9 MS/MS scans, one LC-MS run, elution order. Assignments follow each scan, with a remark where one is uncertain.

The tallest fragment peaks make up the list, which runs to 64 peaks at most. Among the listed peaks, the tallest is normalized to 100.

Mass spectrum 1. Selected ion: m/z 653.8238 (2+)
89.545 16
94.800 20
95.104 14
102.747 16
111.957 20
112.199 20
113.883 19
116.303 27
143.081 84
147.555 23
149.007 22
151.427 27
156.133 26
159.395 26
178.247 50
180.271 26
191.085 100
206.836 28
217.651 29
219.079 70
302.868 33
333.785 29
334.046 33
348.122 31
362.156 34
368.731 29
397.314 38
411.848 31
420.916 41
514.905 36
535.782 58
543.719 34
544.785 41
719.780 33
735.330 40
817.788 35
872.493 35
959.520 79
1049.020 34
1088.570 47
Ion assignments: y8 (872.49) | y9 (959.52) | y10 (1088.57) | y10^2+ (544.79) | b2 (219.08) | b3 (348.12) | y10-H2O^2+ (535.78) | a2 (191.09)
Likeliest peptide: SMESGANANLK[Carbamidomethyl]K, 0.30; else another sequence or form, 0.70
Neutral mass: 1305.633 Da

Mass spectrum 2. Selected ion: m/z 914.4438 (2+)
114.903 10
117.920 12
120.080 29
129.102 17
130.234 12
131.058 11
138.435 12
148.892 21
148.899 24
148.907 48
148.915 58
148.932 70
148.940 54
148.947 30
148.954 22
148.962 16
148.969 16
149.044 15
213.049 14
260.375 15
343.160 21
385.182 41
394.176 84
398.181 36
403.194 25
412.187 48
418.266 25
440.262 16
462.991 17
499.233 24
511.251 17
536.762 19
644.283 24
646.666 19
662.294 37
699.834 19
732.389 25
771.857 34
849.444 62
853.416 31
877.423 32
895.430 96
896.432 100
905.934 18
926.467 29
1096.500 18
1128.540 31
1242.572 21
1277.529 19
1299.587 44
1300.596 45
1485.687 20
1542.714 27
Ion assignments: y7 (732.39) | y8 (926.47) | y11 (1242.57) | y12 (1299.59) | y13^2+ (699.83) | y14 (1485.69) | y15 (1542.71) | y15^2+ (771.86) | b11 (1096.50) | y1-H2O (129.10) | precursor-NH3^2+ (905.93) | y12 M+1 (1300.60)
Likeliest peptide: ATIGSVGNSDH[Carbamidomethyl]ALEQSGK, 0.40; else another sequence or form, 0.60
Neutral mass: 1826.873 Da

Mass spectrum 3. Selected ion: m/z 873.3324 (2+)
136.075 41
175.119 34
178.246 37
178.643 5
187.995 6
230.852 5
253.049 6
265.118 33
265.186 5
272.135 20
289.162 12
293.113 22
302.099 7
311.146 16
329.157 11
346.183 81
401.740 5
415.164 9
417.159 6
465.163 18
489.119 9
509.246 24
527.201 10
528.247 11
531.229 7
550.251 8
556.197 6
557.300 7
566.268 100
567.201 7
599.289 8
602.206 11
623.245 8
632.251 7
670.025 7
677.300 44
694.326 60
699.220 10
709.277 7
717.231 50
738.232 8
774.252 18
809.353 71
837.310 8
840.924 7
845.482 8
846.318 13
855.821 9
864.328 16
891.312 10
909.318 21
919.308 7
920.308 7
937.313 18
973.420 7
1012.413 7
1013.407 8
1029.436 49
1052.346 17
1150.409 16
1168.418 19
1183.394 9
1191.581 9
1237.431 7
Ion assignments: y1 (175.12) | y2 (289.16) | y3 (346.18) | y4 (509.25) | y5 (566.27) | y6 (694.33) | y7 (809.35) | y9 (1029.44) | y10 (1168.42) | b2 (293.11) | b4 (465.16) | b6 (717.23) | b7 (774.25) | b8 (937.31) | b9 (1052.35) | b11 (1237.43) | y2-NH3 (272.14) | y3-NH3 (329.16) | y6-NH3 (677.30) | y9-NH3 (1012.41) | y10-H2O (1150.41) | y11-H2O^2+ (632.25) | b6-H2O (699.22) | b8-H2O (919.31) | a2 (265.12) | a8 (909.32) | precursor-H2O^2+ (864.33) | internal EGD (302.10) | Y immonium (136.08) | b8-H2O M+1 (920.31) | y9-NH3 M+1 (1013.41)
Likeliest peptide: YEGDLDGYDQGYGNR, carrying an aluminium ion in place of three protons (+23.958 Da) at an undetermined site, 0.90
Neutral mass: 1744.650 Da

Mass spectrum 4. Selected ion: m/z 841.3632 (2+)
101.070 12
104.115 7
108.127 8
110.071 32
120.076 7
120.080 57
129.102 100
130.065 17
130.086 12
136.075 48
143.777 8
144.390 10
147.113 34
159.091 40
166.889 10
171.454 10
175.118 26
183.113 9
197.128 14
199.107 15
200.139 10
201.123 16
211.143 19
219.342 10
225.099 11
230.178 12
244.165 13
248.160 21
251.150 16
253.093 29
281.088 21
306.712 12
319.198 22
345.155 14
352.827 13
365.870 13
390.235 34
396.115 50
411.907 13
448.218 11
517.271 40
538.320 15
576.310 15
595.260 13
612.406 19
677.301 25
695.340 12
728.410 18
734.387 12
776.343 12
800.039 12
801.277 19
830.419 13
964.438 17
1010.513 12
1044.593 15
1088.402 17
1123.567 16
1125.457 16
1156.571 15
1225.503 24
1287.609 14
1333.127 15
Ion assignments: y1 (147.11) | y2 (248.16) | y3 (319.20) | y4 (390.24) | y5 (576.31) | y7 (734.39) | y10 (1123.57) | b2 (281.09) | b3 (396.12) | b6 (801.28) | y1-H2O (129.10) | y1-NH3 (130.09) | b9-H2O (1088.40) | a2 (253.09) | internal SAW (345.16) | Q immonium (101.07) | H immonium (110.07) | F immonium (120.08) | Y immonium (136.08) | W immonium (159.09)
Likeliest peptide: [Formyl]-DHDYNQFSAWAATK, 0.85; else another sequence or form, 0.15
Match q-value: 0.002
Neutral mass: 1680.712 Da

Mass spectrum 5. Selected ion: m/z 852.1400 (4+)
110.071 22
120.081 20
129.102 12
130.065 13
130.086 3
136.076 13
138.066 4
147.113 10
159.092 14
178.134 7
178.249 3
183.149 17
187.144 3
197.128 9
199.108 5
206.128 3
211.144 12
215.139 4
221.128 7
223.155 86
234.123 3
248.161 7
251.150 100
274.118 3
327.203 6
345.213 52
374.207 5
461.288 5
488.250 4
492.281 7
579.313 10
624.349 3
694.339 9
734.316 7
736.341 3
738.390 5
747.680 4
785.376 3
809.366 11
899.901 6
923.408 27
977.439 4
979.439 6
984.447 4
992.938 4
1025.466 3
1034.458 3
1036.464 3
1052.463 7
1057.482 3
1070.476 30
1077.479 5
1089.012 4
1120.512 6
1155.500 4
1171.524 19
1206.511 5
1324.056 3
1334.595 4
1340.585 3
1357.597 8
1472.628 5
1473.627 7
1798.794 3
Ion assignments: y1 (147.11) | y2 (248.16) | y3 (345.21) | y4 (492.28) | y22^2+ (1334.60) | y26^3+ (1052.46) | b2 (251.15) | b4 (461.29) | b5 (624.35) | b6 (738.39) | b12 (1472.63) | y1-H2O (129.10) | y1-NH3 (130.09) | y3-H2O (327.20) | y9-H2O (1036.46) | b11-NH3 (1340.59) | a2 (223.16) | internal LP-CO (183.15) | internal PT (199.11) | internal LP (211.14) | internal PIY (374.21) | internal PIYN (488.25) | H immonium (110.07) | F immonium (120.08) | Y immonium (136.08) | W immonium (159.09) | b12 M+1 (1473.63)
Likeliest peptide: HLPIYNM[Oxidation]DKDNDKTTFDWTFND[Methyl]DGFPTK, 0.10; else HLPIYNM[Oxidation]DKDNDKTTFDWTFNDD[Methyl]GFPTK, 0.10; else HLPIYNM[Oxidation]DKDNDKTTFD[Methyl]WTFNDDGFPTK, 0.05; else another sequence or form, 0.75
Neutral mass: 3404.531 Da

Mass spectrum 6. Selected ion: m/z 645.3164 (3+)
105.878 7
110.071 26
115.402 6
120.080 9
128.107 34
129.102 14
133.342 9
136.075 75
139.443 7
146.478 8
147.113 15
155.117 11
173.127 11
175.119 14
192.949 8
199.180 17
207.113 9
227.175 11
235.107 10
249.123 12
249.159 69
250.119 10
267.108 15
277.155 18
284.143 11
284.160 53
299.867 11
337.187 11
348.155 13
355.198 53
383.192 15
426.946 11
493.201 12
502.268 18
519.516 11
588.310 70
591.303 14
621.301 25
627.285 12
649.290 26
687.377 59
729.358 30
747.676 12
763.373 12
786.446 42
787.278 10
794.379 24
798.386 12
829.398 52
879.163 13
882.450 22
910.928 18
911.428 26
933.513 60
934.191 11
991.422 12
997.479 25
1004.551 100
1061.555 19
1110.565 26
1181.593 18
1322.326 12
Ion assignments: y1 (175.12) | y7 (882.45) | y8 (997.48) | y9 (1110.57) | y10 (1181.59) | y10^2+ (591.30) | y12^2+ (729.36) | y14^2+ (829.40) | y15^2+ (910.93) | b2 (277.16) | a2 (249.16) | internal AEF (348.16) | F immonium (120.08) | Y immonium (136.08) | y15^2+ M+1 (911.43)
Likeliest peptide: IYAEFEALDKE[Methyl]YAAMR, 0.85; else another sequence or form, 0.15
Neutral mass: 1932.927 Da

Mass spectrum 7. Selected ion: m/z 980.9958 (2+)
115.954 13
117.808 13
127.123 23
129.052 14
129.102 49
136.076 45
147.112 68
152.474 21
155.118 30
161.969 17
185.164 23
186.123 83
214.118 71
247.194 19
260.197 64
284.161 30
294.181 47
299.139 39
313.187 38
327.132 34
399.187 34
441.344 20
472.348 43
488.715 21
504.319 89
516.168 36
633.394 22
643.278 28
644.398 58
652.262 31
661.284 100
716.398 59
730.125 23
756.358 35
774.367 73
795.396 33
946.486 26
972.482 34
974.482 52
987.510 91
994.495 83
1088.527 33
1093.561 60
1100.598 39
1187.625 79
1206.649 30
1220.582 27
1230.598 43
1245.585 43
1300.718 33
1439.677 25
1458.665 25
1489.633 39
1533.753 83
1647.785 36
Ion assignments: y1 (147.11) | y2 (260.20) | y4 (472.35) | y6 (644.40) | y9 (987.51) | y10 (1100.60) | y11 (1187.63) | y12 (1300.72) | b1 (155.12) | b2 (284.16) | b3 (399.19) | b5 (661.28) | b6 (774.37) | b8 (974.48) | b9 (1088.53) | b13 (1489.63) | y1-H2O (129.10) | b5-H2O (643.28) | b6-H2O (756.36) | a1 (127.12) | a8 (946.49) | precursor-NH3^2+ (972.48)
Likeliest peptide: [Delta:H(2)C(2)]-KEDFDISINNDGDLVIK, 0.85; else another sequence or form, 0.15
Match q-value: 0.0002
Neutral mass: 1959.977 Da

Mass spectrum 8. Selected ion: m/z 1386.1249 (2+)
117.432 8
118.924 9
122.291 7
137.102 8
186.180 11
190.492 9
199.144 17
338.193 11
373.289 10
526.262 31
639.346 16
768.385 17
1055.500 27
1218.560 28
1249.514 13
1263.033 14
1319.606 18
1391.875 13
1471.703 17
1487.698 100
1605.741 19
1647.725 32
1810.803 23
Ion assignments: nothing assigned
Likeliest peptide: no reliable match
Neutral mass: 2770.235 Da

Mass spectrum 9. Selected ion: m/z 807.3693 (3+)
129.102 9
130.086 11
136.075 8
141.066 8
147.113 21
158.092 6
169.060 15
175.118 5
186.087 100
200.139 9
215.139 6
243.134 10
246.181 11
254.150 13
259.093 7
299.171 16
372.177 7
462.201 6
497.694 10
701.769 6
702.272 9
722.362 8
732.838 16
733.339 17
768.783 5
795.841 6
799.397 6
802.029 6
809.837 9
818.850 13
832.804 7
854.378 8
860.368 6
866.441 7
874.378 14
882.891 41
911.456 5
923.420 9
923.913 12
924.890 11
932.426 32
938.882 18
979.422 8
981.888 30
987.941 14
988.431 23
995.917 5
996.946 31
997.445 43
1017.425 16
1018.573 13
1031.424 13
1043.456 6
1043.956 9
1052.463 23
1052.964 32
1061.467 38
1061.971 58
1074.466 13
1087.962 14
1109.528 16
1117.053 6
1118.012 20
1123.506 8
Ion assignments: y1 (147.11) | y2 (246.18) | y8 (1018.57) | y14^2+ (854.38) | y15^2+ (882.89) | y16^2+ (932.43) | y17^2+ (996.95) | y18^2+ (1061.47) | y19^2+ (1118.01) | b2 (186.09) | b3 (299.17) | y1-H2O (129.10) | y1-NH3 (130.09) | y15-NH3^2+ (874.38) | y16-H2O^2+ (923.42) | y16-NH3^2+ (923.91) | y17-H2O^2+ (987.94) | y17-NH3^2+ (988.43) | y18-H2O^2+ (1052.46) | y18-NH3^2+ (1052.96) | b2-NH3 (169.06) | a2 (158.09) | internal IE-CO (215.14) | internal IE (243.13) | internal EE (259.09) | internal IEE (372.18) | Y immonium (136.08) | y17^2+ M+1 (997.45) | y18^2+ M+1 (1061.97)
Likeliest peptide: ANIEEVGAGDMYNPWYNVLVK + a potassium ion in place of a proton (+37.956 Da) (site open), 0.90
Neutral mass: 2419.086 Da

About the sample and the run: Sample source (organism): Prevotella intermedia ATCC 25611 = DSM 20706. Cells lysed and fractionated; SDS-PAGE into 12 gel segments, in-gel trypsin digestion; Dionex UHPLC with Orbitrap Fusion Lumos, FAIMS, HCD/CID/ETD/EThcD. Experimental condition: strain: ATCC 25611. Digestion protease: trypsin. Data acquired on Orbitrap Fusion Lumos.